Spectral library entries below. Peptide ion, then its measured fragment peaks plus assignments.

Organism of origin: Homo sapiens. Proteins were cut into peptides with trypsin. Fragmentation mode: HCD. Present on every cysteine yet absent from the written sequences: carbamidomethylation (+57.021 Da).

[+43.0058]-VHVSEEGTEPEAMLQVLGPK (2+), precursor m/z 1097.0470
101.07:30 = imm Q;110.07:660 = imm H;127.09:45 = GP-CO internal;129.10:31 = y1-H2O;147.11:40 = y1;155.08:27 = GP internal
155.29:15;164.12:24;166.06:57;166.67:16;169.13:23;185.32:15
199.11:15 = EP-CO internal;209.14:237 = HV-CO internal;217.08:16 = SE internal;220.11:58;226.15:31 = y2-H2O;227.10:60 = EP internal
228.13:15 = QV internal;235.12:20;237.13:432 = HV internal;242.15:40 = LQ internal;244.16:142 = y2;252.14:46 = a2
263.11:81;276.14:18;280.14:999 = b2;283.18:19 = y3-H2O;298.14:102 = PEA internal;301.19:271 = y3
306.15:17 = HVS-H2O internal;315.16:19;324.16:29 = HVS internal;325.18:47;336.20:115;341.22:21 = LQV internal
351.21:42 = a3;362.18:36;373.19:19 = MLQ internal;379.21:223 = b3;409.17:22;414.27:181 = y4
423.23:39;429.09:17;429.18:47 = PEAM internal;448.23:39 = b4-H2O;449.21:15;453.21:21 = HVSE internal
466.24:67 = b4;513.34:97 = y5;514.26:20;542.26:36 = PEAML internal;552.27:21;553.29:15
559.29:16;577.27:26 = b5-H2O;582.25:53;595.28:20 = b5;606.35:15;615.22:20
624.37:32 = y6-NH3;639.27:17;641.39:71 = y6;670.32:86 = PEAMLQ internal;681.31:30;707.29:19
722.30:17;724.32:31 = b6;754.48:48 = y7;769.39:40;770.38:22;781.34:21 = b7
799.36:18;869.36:23;882.39:25 = b8;882.46:18;885.52:34 = y8;956.55:44 = y9
964.49:15;965.47:19;981.38:18;981.47:17;981.93:24;982.96:19
994.92:20;996.40:22;1011.43:57 = b9;1130.01:21;1136.52:37;1137.00:69
1138.03:29;1138.52:23;1182.65:150 = y11;1308.91:16;1403.71:16;1413.74:15
1469.75:33 = y14;1729.67:16;1814.83:19;1860.09:15
Conf.: confident

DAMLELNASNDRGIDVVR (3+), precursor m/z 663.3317
120.08:59;129.10:77;133.09:16;134.99:59;136.08:24;141.07:33
141.10:74;147.11:71;158.09:18 = y1-NH3;159.08:177 = a2;166.96:28;167.02:19
169.10:98;175.12:183 = y1;177.03:32;183.15:32;185.16:18;187.07:235 = b2
199.18:34;200.10:19;201.12:74 = ID-CO internal;210.03:30;211.01:124;211.14:21
213.00:24;215.14:61 = LE-CO internal;217.14:124 = ML-CO internal;227.18:18;229.12:26 = ID internal;243.13:88 = LE internal
245.13:60 = ML internal;273.09:143;274.19:19 = y2;282.15:16;282.18:60;297.16:19
300.98:17;312.05:90;318.11:405 = b3;324.23:16;330.06:19;333.19:18
344.02:16;356.22:26 = LEL internal;373.26:221 = y3;374.17:21 = MLE internal;407.75:81 = y7++;429.21:18
431.19:68 = b4;438.75:202;449.74:93;462.27:16;474.27:105;484.24:19
496.25:21;504.76:19;505.26:20;513.77:51 = y9-NH3++;539.33:19;549.29:89
553.28:96;560.24:28 = b5;565.27:26;565.80:97 = y10++;601.31:122 = y11++;602.33:15
645.33:26;646.34:28;648.33:160;654.34:215;654.85:104;657.32:17 = precursor-H2O+++
658.34:471 = y12++;666.36:132;693.84:19;706.37:24 = y13-NH3++;714.88:617 = y13++;761.41:117
770.40:131 = y14-H2O++;770.89:161 = y14-NH3++;779.40:999 = y14++;782.93:20;814.49:16 = y7;827.44:56
827.93:20;835.94:737 = y15++;862.39:15;876.50:22;886.46:17;898.47:130
901.47:197 = y16++;947.53:111;1026.53:22 = y9-NH3;1041.64:19;1056.51:28;1070.53:32
1077.68:20;1097.55:29;1185.55:58;1298.63:57 = y12-NH3
Conf.: confident